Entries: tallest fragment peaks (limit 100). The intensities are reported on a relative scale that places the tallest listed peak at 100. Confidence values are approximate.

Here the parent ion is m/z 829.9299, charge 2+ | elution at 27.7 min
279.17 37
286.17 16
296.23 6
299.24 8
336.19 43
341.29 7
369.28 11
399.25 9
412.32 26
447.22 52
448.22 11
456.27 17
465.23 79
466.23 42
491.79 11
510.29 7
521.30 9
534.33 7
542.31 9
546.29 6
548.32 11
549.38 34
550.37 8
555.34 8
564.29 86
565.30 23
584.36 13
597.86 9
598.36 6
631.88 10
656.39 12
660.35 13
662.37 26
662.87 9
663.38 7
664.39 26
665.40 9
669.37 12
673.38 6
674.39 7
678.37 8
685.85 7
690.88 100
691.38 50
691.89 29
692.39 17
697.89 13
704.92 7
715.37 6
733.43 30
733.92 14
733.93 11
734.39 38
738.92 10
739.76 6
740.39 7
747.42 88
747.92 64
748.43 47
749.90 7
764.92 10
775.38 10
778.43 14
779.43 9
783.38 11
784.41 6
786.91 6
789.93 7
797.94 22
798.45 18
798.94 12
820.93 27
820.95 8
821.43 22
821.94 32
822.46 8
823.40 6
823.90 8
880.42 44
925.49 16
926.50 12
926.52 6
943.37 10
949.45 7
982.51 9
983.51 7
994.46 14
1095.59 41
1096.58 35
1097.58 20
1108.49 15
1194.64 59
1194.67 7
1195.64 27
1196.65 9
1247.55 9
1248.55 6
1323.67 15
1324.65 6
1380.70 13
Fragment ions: {"279.17": "y2 +LM(ox)", "336.19": "y3 +G", "465.23": "y4 +E", "564.29": "y5 +V", "734.39": "y7 +GI", "1247.55": "y11", "299.24": "b3 +AKV", "412.32": "b4 +I", "549.38": "b5 +H", "664.39": "b6 +D", "778.43": "b7 +N", "925.49": "b8 +F", "982.51": "b9 +G", "491.79": "b9++", "1095.59": "b10 +I", "548.32": "b10++", "1194.64": "b11 +V", "1323.67": "b12 +E", "1380.70": "b13 +G", "690.88": "b13++", "747.42": "b14++ +L", "447.22": "y4-H2O", "546.29": "y5-H2O", "521.30": "a5", "820.93": "prec-H2O++", "448.22": "y4-H2O iso1", "550.37": "b5 iso1", "565.30": "y5 iso1", "665.40": "b6 iso1", "779.43": "b7 iso1", "926.50": "b8 iso1", "983.51": "b9 iso1", "1096.58": "b10 iso1", "1248.55": "y11 iso1", "1324.65": "b12 iso1"}
Sequences that fit:
#1 AKVIHDNFGIVEGLM(ox) - confident, 99%
Modified residues: oxidation on M15
Precursor mass error: -2.7 ppm
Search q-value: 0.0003
Protein match: Glyceraldehyde-3-phosphate dehydrogenase (GAPDH, P04406)
Species: Homo sapiens
Measured neutral mass: 1657.845 Da
Specificity: one end was not made by the enzyme

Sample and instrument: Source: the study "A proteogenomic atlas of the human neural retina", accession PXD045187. The material is from Homo sapiens. Protein digestion was performed with chymotrypsin. Instrument of acquisition: timsTOF Pro 2. Fragment tolerance: 0.5 m/z.